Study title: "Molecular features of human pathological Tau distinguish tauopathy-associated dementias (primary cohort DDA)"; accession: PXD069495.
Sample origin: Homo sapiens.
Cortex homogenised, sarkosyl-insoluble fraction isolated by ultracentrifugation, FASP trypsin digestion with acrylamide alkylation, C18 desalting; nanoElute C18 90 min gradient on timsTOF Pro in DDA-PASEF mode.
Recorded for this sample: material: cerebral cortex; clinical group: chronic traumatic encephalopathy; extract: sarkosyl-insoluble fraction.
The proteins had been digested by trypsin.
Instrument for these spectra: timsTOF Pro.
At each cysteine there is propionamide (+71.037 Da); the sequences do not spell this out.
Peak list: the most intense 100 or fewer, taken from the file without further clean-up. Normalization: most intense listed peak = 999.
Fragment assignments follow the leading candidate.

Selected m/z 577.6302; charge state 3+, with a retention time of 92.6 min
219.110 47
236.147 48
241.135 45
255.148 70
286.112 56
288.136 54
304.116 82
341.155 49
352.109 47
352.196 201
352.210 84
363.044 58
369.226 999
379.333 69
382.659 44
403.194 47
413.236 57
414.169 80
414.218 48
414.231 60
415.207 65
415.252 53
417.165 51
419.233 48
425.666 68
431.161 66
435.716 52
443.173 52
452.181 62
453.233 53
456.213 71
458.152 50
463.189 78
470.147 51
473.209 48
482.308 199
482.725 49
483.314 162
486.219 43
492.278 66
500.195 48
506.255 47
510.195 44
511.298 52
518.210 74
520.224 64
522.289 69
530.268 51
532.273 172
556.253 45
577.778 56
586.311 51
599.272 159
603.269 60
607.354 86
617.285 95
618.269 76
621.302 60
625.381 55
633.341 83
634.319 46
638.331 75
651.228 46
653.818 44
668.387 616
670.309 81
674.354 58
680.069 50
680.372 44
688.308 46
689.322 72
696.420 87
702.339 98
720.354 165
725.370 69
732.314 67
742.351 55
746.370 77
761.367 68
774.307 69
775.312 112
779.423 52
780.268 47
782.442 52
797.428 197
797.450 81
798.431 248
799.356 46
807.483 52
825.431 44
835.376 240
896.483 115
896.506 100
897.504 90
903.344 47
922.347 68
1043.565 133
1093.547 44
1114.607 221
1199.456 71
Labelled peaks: 369.226: y3; 482.308: y4; 668.387: y5; 797.428: y6; 896.506: y7; 1043.565: y8; 522.289: y8++; 1114.607: y9; 417.165: b4; 518.210: b5; 617.285: b6; 688.308: b7; 835.376: b8; 255.148: y2-NH3; 352.196: y3-NH3; 779.423: y6-H2O; 500.195: b5-H2O; 599.272: b6-H2O; 670.309: b7-H2O; 304.116: internal-SDT; 897.504: y7 M+1
Possible peptides:
1. DVSDTVAFVEWIPPR (0.99)
Formula: C80H119N19O24; Calculated mass: 1729.8675 Da; Error: +0.7 ppm; Backbone bonds with an ion: 9 of 14; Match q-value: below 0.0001; Observed mass: 1729.869 Da; Stretches of unproven order: D1-D4, P13-R15